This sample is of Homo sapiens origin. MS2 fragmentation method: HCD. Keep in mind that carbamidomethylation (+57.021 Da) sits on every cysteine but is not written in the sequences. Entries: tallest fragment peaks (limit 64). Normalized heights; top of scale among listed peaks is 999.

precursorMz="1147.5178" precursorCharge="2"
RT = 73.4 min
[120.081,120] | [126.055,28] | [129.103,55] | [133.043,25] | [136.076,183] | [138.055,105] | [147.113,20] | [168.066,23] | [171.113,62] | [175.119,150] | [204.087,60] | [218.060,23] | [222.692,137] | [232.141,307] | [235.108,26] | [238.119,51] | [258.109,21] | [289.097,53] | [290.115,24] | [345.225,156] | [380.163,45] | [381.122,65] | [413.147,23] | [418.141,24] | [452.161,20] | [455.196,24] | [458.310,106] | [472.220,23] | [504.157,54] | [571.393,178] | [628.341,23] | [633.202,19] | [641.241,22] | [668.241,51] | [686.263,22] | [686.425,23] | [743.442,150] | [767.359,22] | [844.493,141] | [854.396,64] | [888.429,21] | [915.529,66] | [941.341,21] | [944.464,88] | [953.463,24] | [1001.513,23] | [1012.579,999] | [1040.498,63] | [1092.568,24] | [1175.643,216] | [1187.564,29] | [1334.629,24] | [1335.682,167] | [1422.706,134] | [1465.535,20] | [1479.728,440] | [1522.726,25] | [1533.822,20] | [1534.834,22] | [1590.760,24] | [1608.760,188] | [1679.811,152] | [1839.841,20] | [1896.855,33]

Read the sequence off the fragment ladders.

The precursor sits at m/z 1147.5178 with charge 2+, so the neutral mass is 2293.021 Da.

y-ion series, C-terminus onward, starting at 19.018 (water plus a proton):
y1 175.119: +156.101 = R
y2 232.141: +57.022 = G
y3 345.225: +113.084 = L/I
y4 458.310: +113.085 = L/I
y5 571.393: +113.083 = L/I
y6 686.425: +115.032 = D
y7 743.442: +57.017 = G
y8 844.493: +101.051 = T
y9 915.529: +71.036 = A
y10 1012.579: +97.050 = P
y11 1175.643: +163.064 = Y
y12 1335.682: +160.039 = C(+57.02)
y13 1422.706: +87.024 = S
y14 1479.728: +57.022 = G
y15 1608.760: +129.032 = E
y16 1679.811: +71.051 = A
y17 1839.841: +160.030 = C(+57.02)
y18 1896.855: +57.014 = G
Subtracting the last y ion from MH+: 397.17 = a gap (residues unknown)

b ladder, starting at 1.007 for a proton, read from the N-terminus:
b2 235.108: +234.101 = a gap (could be A + Y, or F + S, or H + P, in either order)
b4 455.196: +220.088 = a gap (could be G + Y, in either order)
b6 686.263: +231.067 = a gap (could be A + C(+57.02), in either order)

b 235.108 plus y 1896.855 differs from the neutral mass plus two protons by 163.07 = Y

The steps fix (234.101 Da)YGCAEGSCYPATGDLLLGR, where a mass stands for residues that they leave open. L stands for leucine or isoleucine, which have the same mass.

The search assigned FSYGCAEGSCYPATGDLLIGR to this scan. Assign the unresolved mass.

234.101 Da is FS, whose residues add up to 234.100.
Calculated mass 2293.014 Da; observed 2293.021 Da.

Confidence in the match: firm, 99%
Interpreted peaks: y_10 1012.579; y_14 1479.728; y_2 232.141; y_11 1175.643; y_15 1608.760; Imm-Y 136.076; y_5 571.393; y_12 1335.682; y_3 345.225; y_16 1679.811; y_1 175.119; y_7 743.442; y_8 844.493; y_13 1422.706; Imm-F 120.081; y_4 458.310; y_9 915.529; int. YGC 381.122; int. IG 171.113; int. GCA 289.097; b_3-H2O 380.163; y_18 1896.855; b_2 235.108; Imm-C(cam) 133.043; int. GCAE 418.141; y_15-H2O 1590.760; b_4 455.196; y_6 686.425; int. GC 218.060; b_6 686.263; b_9-H2O 941.341; int. AEG 258.109; int. YGCA 452.161; y_17 1839.841